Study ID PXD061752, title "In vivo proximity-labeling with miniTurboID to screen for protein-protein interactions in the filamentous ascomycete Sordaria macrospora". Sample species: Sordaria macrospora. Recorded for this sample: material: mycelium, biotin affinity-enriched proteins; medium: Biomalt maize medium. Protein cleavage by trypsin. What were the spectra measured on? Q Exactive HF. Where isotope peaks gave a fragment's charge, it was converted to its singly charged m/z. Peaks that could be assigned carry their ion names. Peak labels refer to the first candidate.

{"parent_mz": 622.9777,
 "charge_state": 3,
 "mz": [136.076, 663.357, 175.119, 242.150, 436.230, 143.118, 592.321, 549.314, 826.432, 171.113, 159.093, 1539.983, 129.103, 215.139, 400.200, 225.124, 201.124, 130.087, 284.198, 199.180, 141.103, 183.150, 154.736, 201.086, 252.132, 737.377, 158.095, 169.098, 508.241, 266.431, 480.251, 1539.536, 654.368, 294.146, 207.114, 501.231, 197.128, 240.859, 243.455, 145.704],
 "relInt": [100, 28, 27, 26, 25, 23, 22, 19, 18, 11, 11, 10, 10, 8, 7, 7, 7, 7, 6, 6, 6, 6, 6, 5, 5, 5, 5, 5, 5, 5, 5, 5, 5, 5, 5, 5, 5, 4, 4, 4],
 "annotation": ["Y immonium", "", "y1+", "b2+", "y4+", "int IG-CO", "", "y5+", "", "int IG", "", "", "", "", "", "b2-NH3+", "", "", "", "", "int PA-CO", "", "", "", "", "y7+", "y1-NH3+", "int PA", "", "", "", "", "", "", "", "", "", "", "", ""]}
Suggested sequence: IQLDPATYNNGMIGGFR
Match confidence: fairly confident, 90%
Modified residues: none | Formula: C82H127N23O25S | Share of listed intensity explained: 54% | Bonds covered: 5 of 16 | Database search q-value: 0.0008 | Species: Sordaria macrospora | Neutral mass: 1865.911 Da | Stretches of unproven order: I1-Q2, L3-N10, G11-M12, G14-F16